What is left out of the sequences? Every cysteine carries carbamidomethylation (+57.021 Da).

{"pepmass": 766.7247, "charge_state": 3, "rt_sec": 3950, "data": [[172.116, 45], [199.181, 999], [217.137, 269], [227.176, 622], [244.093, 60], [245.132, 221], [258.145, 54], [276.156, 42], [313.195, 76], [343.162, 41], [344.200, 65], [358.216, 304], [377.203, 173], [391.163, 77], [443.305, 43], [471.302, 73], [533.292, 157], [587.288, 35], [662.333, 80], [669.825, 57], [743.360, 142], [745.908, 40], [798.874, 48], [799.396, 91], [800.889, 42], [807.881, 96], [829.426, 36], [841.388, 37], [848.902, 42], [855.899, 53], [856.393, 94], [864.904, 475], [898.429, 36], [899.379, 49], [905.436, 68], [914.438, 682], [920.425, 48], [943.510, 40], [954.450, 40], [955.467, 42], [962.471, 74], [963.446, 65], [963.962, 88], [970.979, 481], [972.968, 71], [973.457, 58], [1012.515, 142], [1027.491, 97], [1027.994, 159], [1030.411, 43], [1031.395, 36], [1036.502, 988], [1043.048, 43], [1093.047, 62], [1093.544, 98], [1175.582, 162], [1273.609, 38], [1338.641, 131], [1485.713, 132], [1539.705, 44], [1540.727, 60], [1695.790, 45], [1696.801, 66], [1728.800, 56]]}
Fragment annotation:
* 199.181 = a2
* 217.137 = internal IM-CO
* 227.176 = b2
* 244.093 = internal NE
* 245.132 = internal IM
* 258.145 = y2-H2O
* 276.156 = y2
* 343.162 = internal VNE
* 344.200 = internal MLV
* 358.216 = b3
* 377.203 = y3
* 391.163 = internal NEF
* 443.305 = a4
* 471.302 = b4
* 533.292 = y5
* 662.333 = y6
* 669.825 = y11(2+)
* 743.360 = y12(2+)
* 798.874 = y13-H2O(2+)
* 799.396 = y7
* 807.881 = y13(2+)
* 855.899 = y14-H2O(2+)
* 856.393 = y14-NH3(2+)
* 864.904 = y14(2+)
* 905.436 = y15-H2O(2+)
* 914.438 = y15(2+)
* 962.471 = y16-NH3(2+)
* 970.979 = y16(2+)
* 1012.515 = y9
* 1027.491 = y17-H2O(2+)
* 1027.994 = y17-NH3(2+)
* 1036.502 = y17(2+)
* 1093.047 = y18(2+)
* 1093.544 = y18(2+) M+1
* 1175.582 = y10
* 1338.641 = y11
* 1485.713 = y12
* 1728.800 = y14
Sequence: LIMLVNEFYYGRHEGVTEK
Estimated probability: 99%
Molecular formula: C105H160N26O30S; Calculated monoisotopic mass: 2297.1514 Da; Mass error: +0.4 ppm; Cleavages seen: 15 of 18; Protein: Zinc finger protein 280C (ZNF280C, Q8ND82); Position in protein: 290-308; Species: Homo sapiens; Precursor neutral mass: 2297.152 Da; Order not fixed by the main ion series: G11-R12, G15-V16, E18-K19

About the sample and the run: The sample originates from Homo sapiens. The sample: strain: U2OS; treatment: untreated; time: 0 h; extract: His10-SUMO-2 conjugate purification (denaturing). Enzyme used for proteolysis: trypsin. MS/MS fragmentation: HCD.